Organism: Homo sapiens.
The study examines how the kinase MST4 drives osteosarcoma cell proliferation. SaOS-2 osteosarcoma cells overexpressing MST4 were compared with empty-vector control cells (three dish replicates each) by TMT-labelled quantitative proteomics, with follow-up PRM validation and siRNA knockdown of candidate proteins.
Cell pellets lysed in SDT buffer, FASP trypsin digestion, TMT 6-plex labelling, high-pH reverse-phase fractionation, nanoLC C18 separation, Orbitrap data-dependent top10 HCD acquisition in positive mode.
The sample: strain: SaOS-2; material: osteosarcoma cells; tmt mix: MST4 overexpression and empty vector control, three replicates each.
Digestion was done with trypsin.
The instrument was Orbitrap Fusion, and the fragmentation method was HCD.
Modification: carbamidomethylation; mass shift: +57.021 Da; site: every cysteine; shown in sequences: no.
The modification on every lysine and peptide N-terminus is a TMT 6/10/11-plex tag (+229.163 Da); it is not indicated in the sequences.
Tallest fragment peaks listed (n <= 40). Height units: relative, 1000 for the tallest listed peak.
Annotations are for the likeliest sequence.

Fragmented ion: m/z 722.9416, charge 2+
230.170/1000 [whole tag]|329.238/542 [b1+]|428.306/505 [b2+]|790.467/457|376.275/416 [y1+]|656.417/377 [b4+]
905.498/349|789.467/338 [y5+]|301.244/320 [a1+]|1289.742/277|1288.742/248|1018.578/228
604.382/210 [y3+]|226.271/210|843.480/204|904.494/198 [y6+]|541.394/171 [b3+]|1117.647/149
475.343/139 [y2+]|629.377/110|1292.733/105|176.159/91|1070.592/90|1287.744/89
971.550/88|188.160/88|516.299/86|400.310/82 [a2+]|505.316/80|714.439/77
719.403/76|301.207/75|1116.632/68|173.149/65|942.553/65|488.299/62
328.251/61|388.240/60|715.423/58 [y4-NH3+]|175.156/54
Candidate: VVIN[Deamidated]GQEVK
Estimated confidence: very strong
Modified residues: deamidation on N4 | Theoretical neutral mass: 1443.8703 Da | Mass error: -1.1 ppm | Matched intensity: 55% | Cleavages seen: 7 of 8 | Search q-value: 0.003 | Measured neutral mass: 1443.869 Da | Order not fixed by the main ion series: G5-Q6